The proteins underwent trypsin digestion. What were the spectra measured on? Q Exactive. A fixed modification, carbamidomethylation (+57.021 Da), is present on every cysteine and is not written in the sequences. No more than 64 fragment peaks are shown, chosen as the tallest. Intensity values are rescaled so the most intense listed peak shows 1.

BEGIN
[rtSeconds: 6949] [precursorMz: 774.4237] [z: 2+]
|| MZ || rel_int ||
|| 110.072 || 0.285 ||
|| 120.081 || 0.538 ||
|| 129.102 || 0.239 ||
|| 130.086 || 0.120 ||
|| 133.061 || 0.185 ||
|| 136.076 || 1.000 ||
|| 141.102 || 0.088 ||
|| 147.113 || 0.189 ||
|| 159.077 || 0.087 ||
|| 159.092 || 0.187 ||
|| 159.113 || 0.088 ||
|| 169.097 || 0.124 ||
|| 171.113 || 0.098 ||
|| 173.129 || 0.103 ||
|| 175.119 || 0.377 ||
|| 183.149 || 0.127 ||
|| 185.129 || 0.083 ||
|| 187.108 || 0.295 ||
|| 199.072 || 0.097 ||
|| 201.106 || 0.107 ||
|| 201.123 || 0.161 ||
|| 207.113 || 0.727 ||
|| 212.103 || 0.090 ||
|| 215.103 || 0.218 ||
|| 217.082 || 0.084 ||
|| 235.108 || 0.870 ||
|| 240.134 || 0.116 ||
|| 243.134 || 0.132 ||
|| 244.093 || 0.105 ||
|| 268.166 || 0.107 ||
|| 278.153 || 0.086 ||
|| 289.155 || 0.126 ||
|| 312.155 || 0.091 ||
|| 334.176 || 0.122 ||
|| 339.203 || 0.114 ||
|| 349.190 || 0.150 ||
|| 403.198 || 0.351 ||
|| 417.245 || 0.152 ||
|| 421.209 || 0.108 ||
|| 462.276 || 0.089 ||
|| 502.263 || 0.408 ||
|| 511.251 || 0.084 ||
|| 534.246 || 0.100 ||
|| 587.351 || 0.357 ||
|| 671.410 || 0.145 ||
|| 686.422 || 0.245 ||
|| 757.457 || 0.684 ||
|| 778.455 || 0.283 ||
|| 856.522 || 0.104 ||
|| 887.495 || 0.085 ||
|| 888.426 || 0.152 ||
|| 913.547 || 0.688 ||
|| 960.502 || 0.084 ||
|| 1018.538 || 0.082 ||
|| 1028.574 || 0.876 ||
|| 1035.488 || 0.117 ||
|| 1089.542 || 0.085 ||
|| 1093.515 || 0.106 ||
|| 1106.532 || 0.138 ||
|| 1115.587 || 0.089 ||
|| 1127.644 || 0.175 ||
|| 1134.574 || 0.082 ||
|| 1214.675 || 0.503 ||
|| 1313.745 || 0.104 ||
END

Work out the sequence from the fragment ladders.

The 2+ precursor at m/z 774.4237 corresponds to a neutral mass of 1546.833 Da.

Reading from the C-terminal end, the y series starts at water plus a proton (19.018):
y1 175.119: +156.101 = R
y3 417.245: +242.126 = perhaps E + L/I, or K + N (order unknown)
y5 587.351: +170.106 = perhaps A + V, or G + L/I (order unknown)
y6 686.422: +99.071 = V
y7 757.457: +71.035 = A
y8 856.522: +99.065 = V
y9 913.547: +57.025 = G
y10 1028.574: +115.027 = D
y11 1127.644: +99.070 = V
y12 1214.675: +87.031 = S
y13 1313.745: +99.070 = V
Difference between MH+ and the last y ion: 234.10 = perhaps A + Y, or F + S, or H + P (order unknown)

Here is the b series, read from the N-terminus and starting from a proton (1.007):
b2 235.108: +234.101 = perhaps A + Y, or F + S, or H + P (order unknown)
b3 334.176: +99.068 = V
b4 421.209: +87.033 = S

Putting the steps together: {234.101}VSVDGVAV{170.106}{242.126}R. This is not a full sequence.

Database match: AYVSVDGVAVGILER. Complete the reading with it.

Gap 234.101 -> AY (234.100)
Gap 170.106 -> GI (170.106)
Gap 242.126 -> LE (242.127)
Total: 1546.836 Da calculated, 1546.833 Da from the precursor.

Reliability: 99%
Peaks accounted for: y(1) (175.119), y(3) (417.245), y(5) (587.351), y(6) (686.422), y(7) (757.457), y(8) (856.522), y(9) (913.547), y(10) (1028.574), y(11) (1127.644), y(12) (1214.675), y(13) (1313.745), b(2) (235.108), b(3) (334.176), b(4) (421.209), b(4)-18 (403.198), b(5)-18 (502.263), a(2) (207.113), int. VS-28 (159.113), int. VS-18 (169.097), int. VA (171.113), int. VS (187.108), int. VD (215.103), int. LE (243.134), Y immonium (136.076)